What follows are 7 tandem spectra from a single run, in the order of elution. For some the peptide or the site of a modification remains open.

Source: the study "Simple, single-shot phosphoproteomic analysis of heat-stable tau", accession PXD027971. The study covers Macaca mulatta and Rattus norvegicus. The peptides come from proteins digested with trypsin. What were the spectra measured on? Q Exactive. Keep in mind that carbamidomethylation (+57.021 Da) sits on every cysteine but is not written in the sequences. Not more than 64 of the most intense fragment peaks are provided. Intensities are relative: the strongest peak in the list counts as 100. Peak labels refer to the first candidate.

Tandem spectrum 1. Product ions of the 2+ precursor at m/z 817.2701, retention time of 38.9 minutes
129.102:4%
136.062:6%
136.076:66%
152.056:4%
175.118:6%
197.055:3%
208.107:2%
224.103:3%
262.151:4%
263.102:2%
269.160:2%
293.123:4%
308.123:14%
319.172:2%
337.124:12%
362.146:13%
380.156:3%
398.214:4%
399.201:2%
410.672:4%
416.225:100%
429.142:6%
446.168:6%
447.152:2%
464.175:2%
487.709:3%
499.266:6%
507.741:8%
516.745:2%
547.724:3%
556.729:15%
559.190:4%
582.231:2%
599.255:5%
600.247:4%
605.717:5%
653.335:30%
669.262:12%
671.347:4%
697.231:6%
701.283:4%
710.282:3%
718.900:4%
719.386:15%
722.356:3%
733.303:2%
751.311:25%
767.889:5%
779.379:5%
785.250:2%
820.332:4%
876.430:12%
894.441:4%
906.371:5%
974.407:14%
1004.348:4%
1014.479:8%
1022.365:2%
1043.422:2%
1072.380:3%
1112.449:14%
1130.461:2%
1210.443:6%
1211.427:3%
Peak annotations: 175.118 is y(1), 262.151 is y(2), 319.172 is y(3), 416.225 is y(4), 751.311 is y(7), 1072.380 is y(10), 308.123 is b(3), 398.214 is y(4)-H2O, 399.201 is y(4)-NH3, 499.266 is y(5)-H3PO4, 653.335 is y(7)-H3PO4, 733.303 is y(7)-H2O, 820.332 is y(8)-H3PO4, 410.672 is y(8)-H3PO4^2, 974.407 is y(10)-H3PO4, 487.709 is y(10)-H3PO4^2, 464.175 is b(5)-H3PO4, 785.250 is b(8)-H3PO4, 136.076 is imm Y
Proposed sequence: SGYSS(ph)PGS(ph)PGT(ph)PGSR
Confidence: 55%
Next best: SGYS(ph)SPGS(ph)PGT(ph)PGSR (confidence 45%)
These differ only in where the modification sits.

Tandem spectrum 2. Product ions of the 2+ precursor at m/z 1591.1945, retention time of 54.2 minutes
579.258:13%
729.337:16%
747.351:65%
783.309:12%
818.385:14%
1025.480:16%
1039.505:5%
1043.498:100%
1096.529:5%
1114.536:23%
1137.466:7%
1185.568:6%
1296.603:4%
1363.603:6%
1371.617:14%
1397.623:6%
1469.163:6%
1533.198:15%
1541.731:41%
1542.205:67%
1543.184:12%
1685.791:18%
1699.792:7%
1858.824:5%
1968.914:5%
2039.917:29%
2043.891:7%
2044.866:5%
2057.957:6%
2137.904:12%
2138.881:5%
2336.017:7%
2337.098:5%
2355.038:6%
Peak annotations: 579.258 is y(5), 747.351 is y(7), 818.385 is y(8), 1043.498 is y(10), 1114.536 is y(11), 1185.568 is y(12), 1685.791 is y(17), 2043.891 is y(21), 1371.617 is y(27)^2, 1137.466 is b(10), 2137.904 is b(21), 729.337 is y(7)-H2O, 1025.480 is y(10)-H2O, 1296.603 is y(13)-NH3, 783.309 is b(8)-H3PO4, 1039.505 is b(10)-H3PO4, 1096.529 is b(11)-H3PO4, 1397.623 is b(14)-H3PO4, 2039.917 is b(21)-H3PO4
Proposed sequence: AGET(ph)PSEEKKGEGDAATEQAAPQAPASSEEK selected as M+1
Confidence: 80%
Next best: AGETPS(ph)EEKKGEGDAATEQAAPQAPASSEEK selected as M+1 (confidence 10%)
These differ only in where the modification sits.

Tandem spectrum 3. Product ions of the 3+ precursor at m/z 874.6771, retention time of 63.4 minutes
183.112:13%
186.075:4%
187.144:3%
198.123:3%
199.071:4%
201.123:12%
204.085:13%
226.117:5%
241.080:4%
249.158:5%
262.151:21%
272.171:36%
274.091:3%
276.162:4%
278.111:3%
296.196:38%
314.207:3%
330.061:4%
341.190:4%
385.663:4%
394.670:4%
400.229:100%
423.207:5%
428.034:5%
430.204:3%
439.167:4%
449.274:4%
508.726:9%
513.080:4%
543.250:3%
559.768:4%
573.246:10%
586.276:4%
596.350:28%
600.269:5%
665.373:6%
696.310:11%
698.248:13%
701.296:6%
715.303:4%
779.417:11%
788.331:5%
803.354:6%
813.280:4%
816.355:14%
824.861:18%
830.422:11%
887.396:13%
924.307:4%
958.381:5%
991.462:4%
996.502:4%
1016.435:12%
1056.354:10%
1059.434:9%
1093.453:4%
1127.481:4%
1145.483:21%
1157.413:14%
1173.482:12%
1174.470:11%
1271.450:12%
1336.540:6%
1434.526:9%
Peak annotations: 400.229 is y(3), 596.350 is y(5), 1093.453 is y(9), 423.207 is b(3), 586.276 is b(4), 701.296 is b(5), 788.331 is b(6), 394.670 is b(6)^2, 887.396 is b(7), 1016.435 is b(8), 508.726 is b(8)^2, 1145.483 is b(9), 573.246 is b(9)^2, 665.373 is y(6)-H3PO4, 779.417 is y(7)-H3PO4, 385.663 is b(6)-H2O^2, 1127.481 is b(9)-H2O
Proposed sequence: REHYDSVEESS(ph)ESENS(ph)PVPQR selected as M+1
Confidence: 45%
Next best: REHYDSVEES(ph)SESENS(ph)PVPQR selected as M+1 (confidence 30%); REHYDSVEESSES(ph)ENS(ph)PVPQR selected as M+1 (confidence 20%)
These differ only in where the modification sits.

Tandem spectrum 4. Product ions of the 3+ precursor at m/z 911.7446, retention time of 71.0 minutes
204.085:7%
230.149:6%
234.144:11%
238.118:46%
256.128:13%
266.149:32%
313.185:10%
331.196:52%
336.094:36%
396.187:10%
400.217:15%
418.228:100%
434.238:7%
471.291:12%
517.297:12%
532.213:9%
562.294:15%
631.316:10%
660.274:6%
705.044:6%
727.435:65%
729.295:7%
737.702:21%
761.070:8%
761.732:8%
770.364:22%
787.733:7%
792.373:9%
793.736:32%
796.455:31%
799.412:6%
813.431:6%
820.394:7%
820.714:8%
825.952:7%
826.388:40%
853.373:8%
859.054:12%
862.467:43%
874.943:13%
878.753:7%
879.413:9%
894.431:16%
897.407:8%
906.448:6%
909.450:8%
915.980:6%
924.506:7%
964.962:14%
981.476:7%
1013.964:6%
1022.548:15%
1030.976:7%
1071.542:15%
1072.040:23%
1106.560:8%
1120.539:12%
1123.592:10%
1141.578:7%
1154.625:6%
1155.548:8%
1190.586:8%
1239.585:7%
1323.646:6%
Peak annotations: 234.144 is y(2), 331.196 is y(3), 418.228 is y(4), 517.297 is y(5), 727.435 is y(7), 894.431 is y(8), 562.294 is y(10)^2, 1323.646 is y(12), 874.943 is y(16)^2, 1120.539 is y(20)^2, 859.054 is y(23)^3, 256.128 is b(3), 313.185 is y(3)-H2O, 400.217 is y(4)-H2O, 796.455 is y(8)-H3PO4, 1106.560 is y(10)-NH3, 1154.625 is y(11)-H3PO4, 825.952 is y(16)-H3PO4^2, 909.450 is y(17)-H3PO4^2, 1013.964 is y(18)-NH3^2, 1071.542 is y(20)-H3PO4^2, 238.118 is b(3)-H2O, 396.187 is b(5)-H3PO4, 230.149 is int. TK, 336.094 is int. PAS(ph), 532.213 is int. PAS(ph)PV, 660.274 is int. PAS(ph)PVQ, 1072.040 is y(20)-H3PO4^2 iso1
Proposed sequence: SAPAS(ph)PVQS(ph)PAKEAETKS(ph)PLVSPSK
Confidence: 85%
Next best: S(ph)APASPVQS(ph)PAKEAETKS(ph)PLVSPSK (confidence 10%)
These differ only in where the modification sits.

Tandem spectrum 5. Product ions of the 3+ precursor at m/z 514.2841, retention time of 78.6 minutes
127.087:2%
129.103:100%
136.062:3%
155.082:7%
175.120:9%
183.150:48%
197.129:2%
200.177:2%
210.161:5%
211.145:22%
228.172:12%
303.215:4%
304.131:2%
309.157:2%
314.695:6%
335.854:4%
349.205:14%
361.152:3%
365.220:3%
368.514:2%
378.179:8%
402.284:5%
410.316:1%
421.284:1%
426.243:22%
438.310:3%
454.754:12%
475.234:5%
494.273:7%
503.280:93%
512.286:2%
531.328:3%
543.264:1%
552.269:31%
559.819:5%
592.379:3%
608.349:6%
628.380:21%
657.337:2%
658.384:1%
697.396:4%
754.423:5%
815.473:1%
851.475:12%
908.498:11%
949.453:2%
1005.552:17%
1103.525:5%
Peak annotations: no ion series assigned
Proposed sequence: no confident match

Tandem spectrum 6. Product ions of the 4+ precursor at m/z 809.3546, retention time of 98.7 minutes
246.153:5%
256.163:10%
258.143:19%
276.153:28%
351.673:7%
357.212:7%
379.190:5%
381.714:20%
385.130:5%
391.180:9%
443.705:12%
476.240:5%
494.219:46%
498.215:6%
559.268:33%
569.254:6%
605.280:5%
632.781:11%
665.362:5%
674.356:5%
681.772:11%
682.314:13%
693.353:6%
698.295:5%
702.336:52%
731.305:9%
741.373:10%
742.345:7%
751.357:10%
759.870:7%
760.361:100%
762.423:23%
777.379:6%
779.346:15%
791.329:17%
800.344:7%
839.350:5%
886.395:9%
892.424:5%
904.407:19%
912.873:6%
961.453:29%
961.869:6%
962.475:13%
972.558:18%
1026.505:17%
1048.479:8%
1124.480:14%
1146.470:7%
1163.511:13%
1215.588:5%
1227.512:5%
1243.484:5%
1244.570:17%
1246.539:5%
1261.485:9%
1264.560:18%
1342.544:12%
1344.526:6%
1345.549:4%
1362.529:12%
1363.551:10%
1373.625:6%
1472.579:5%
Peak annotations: 246.153 is y(2), 476.240 is y(4), 605.280 is y(5), 702.336 is y(6), 351.673 is y(6)^2, 742.345 is b(7)-H3PO4
Proposed sequence: SEKEAQS(ph)PS(ph)PPHPISM(ox)GPPTLWPETEAR selected as M+2
Confidence: 15%
Next best: S(ph)EKEAQS(ph)PSPPHPISM(ox)GPPTLWPETEAR selected as M+2 (confidence 5%); S(ph)EKEAQSPS(ph)PPHPISM(ox)GPPTLWPETEAR selected as M+2 (confidence 5%)
These differ only in where the modification sits.

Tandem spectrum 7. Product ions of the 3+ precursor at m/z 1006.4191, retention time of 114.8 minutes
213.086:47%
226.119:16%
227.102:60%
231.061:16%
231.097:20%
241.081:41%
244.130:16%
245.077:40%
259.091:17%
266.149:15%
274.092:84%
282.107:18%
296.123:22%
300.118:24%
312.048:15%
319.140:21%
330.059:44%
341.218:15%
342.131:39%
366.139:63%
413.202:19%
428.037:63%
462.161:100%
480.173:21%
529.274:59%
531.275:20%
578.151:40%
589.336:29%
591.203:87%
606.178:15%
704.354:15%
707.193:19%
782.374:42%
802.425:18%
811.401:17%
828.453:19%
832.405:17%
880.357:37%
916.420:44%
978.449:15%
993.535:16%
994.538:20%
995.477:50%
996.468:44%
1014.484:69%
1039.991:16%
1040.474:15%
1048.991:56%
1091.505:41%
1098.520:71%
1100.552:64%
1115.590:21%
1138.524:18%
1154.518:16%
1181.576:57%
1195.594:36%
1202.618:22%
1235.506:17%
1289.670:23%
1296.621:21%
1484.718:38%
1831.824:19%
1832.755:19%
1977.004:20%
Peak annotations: 589.336 is y(5), 704.354 is y(6), 832.405 is y(7), 995.477 is y(8), 1195.594 is y(10), 1296.621 is y(11), 1484.718 is y(13), 1831.824 is y(16), 916.420 is y(16)^2, 1014.484 is y(18)^2, 978.449 is y(8)-NH3, 1048.991 is y(19)-H3PO4^2, 1098.520 is y(20)-H3PO4^2, 1138.524 is y(20)-H2O^2, 578.151 is b(5)-NH3, 413.202 is int. PVSE
Proposed sequence: QSS(ph)PDQVS(ph)PVSEMTSTSLYQDKQEGK selected as M+1
Confidence: 70%
Next best: QS(ph)SPDQVS(ph)PVSEMTSTSLYQDKQEGK selected as M+1 (confidence 20%)
These differ only in where the modification sits.